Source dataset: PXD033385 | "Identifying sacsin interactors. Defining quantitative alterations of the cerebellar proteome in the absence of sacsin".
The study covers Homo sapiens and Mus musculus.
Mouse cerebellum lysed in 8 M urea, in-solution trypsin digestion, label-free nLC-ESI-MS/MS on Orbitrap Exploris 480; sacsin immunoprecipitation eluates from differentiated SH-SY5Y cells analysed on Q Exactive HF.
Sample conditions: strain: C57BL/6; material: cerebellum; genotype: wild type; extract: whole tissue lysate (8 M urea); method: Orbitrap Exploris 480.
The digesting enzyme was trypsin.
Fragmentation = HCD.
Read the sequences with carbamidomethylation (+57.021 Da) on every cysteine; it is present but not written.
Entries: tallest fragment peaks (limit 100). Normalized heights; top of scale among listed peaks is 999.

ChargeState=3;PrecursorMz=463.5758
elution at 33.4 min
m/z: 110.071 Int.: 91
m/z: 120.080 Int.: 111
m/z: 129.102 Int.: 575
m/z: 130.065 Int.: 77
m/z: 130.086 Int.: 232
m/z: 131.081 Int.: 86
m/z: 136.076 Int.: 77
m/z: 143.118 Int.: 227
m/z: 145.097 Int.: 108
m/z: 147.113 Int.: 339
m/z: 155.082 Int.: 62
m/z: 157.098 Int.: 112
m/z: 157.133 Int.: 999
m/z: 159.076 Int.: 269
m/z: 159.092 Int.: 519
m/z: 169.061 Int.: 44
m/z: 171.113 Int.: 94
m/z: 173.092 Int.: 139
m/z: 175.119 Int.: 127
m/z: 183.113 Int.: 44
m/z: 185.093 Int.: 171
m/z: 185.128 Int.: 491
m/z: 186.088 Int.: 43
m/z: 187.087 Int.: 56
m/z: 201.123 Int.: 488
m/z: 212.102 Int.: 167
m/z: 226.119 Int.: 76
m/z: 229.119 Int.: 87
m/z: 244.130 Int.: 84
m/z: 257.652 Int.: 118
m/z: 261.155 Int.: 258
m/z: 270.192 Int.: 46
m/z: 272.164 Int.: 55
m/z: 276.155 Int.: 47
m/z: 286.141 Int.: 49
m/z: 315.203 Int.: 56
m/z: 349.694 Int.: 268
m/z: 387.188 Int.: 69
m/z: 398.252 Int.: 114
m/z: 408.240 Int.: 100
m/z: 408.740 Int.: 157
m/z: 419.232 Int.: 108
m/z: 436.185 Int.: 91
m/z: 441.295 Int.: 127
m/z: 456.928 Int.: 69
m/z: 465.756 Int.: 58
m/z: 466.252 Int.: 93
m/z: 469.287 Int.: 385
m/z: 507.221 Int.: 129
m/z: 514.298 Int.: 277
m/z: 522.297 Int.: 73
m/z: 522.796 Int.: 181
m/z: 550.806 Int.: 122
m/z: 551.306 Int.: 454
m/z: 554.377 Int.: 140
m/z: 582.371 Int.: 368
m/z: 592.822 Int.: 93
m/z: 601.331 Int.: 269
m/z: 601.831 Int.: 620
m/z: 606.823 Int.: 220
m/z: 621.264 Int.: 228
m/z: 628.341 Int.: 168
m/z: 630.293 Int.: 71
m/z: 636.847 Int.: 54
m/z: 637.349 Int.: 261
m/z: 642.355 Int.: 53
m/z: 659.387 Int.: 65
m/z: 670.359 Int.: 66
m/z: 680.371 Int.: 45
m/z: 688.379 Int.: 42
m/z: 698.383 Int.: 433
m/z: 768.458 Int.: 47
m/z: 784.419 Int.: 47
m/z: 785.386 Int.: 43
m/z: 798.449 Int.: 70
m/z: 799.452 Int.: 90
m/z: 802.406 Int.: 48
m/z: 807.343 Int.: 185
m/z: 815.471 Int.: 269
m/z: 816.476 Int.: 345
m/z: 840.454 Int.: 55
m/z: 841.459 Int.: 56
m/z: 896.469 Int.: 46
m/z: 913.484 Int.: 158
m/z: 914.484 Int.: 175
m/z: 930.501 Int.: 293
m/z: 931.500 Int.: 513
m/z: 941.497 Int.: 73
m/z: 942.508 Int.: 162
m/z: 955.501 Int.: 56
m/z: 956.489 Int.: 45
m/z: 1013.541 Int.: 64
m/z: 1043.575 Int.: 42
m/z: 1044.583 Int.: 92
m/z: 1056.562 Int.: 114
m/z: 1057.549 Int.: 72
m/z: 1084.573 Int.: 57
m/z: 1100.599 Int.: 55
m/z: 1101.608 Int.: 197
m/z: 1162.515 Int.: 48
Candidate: RLQALWNACEK - confident
Share of listed intensity explained: 22%; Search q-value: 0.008; Organism: Mus musculus
Labelled peaks: y1-H2O = 129.102, imm W = 159.092, b4 = 469.287, b5 = 582.371, y1 = 147.113, y1-NH3 = 130.086, y5 = 621.264, y6 = 807.343, a5 = 554.377, y4 = 507.221, a4 = 441.295, b3 = 398.252, y3 = 436.185, b6 = 768.458, y2 = 276.155, b2 = 270.192
Another precursor seems to contribute: LATGLDGVRIENK/3 at m/z 462.60, with b2 = 185.128, y2 = 261.155, y5 = 659.387, y7 = 815.471, y8 = 930.501, y9 = 1043.575, y10 = 1100.599